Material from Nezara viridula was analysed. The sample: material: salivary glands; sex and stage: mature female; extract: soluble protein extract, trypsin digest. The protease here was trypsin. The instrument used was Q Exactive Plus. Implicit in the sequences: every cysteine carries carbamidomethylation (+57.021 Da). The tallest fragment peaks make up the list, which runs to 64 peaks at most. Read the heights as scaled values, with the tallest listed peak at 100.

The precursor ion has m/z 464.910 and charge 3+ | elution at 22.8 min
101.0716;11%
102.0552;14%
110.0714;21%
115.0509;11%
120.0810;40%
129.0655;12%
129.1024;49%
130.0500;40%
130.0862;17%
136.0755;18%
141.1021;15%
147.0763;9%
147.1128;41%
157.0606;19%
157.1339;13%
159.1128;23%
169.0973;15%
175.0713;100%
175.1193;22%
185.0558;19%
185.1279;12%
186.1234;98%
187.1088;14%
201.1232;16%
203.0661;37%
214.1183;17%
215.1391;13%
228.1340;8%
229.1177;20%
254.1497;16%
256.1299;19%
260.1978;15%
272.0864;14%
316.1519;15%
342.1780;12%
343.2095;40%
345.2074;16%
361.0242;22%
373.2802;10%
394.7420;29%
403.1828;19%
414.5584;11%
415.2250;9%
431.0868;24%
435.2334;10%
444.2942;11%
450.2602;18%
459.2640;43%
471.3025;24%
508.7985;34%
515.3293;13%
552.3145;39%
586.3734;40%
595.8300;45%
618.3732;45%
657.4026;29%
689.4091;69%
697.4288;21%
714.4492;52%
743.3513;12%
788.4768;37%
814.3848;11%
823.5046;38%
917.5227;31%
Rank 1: DSSSVEVAFKPAR (99%)
Modified residues: none
Elemental formula: C60H97N17O21
From protein: Cytoplasmic aconitate hydratase (NEZAVI_LOCUS1734, A0A9P0H2T1)
Position in protein: 73-85
Measured neutral mass: 1391.708 Da
Interpreted peaks: 102.0552 (immonium E), 120.0810 (immonium F), 141.1021 (internal PA-CO), 159.1128 (internal SV-CO), 169.0973 (internal PA), 175.0713 (a2), 175.1193 (y1), 185.0558 (b2-H2O), 187.1088 (internal SV), 201.1232 (internal VE-CO), 203.0661 (b2), 229.1177 (internal VE), 272.0864 (b3-H2O), 316.1519 (internal SVE), 343.2095 (y3), 345.2074 (y6++), 394.7420 (y7++), 403.1828 (internal SSVE), 450.2602 (y8-H2O++), 459.2640 (y8++), 471.3025 (y4), 508.7985 (y9++), 552.3145 (y10++), 595.8300 (y11++), 618.3732 (y5), 689.4091 (y6), 788.4768 (y7), 917.5227 (y8)